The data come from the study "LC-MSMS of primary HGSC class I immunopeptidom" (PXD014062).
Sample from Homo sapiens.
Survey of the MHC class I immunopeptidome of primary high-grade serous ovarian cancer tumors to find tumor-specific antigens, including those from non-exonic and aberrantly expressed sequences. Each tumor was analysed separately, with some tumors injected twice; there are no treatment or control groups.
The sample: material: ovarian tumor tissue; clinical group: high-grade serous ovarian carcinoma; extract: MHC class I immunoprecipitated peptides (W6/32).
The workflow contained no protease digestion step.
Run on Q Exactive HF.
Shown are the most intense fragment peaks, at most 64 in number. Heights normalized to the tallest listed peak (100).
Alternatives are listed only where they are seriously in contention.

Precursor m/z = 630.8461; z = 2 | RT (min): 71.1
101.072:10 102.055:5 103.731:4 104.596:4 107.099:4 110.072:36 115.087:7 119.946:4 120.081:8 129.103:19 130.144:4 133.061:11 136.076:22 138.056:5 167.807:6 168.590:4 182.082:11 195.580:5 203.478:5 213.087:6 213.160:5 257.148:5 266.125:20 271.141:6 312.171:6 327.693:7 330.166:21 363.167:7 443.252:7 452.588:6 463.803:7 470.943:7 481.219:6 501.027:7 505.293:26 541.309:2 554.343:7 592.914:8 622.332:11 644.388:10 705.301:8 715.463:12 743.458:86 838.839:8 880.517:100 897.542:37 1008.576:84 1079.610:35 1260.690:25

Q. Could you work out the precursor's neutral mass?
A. The neutral mass is 1259.678 Da, from (m/z − 1.00728) × 2.

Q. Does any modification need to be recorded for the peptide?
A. No modification to report.

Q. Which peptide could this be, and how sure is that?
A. RLFNLVHQAY
ID confidence: 99%

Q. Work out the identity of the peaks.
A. 880.517 b(7), 743.458 b(6), 1008.576 b(8), 110.072 imm. H, 1079.610 b(9), 1260.690 precursor, 136.076 imm. Y, 266.125 int HQ, 715.463 a(6), 622.332 precursor-17^2+, 182.082 y(1), 101.072 imm. Q, 644.388 b(5), 120.081 imm. F, 363.167 y(3)-18, 213.160 int LV

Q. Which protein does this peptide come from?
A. DnaJ homolog subfamily C member 11 (DNAJC11, Q9NVH1), residues 57 to 66.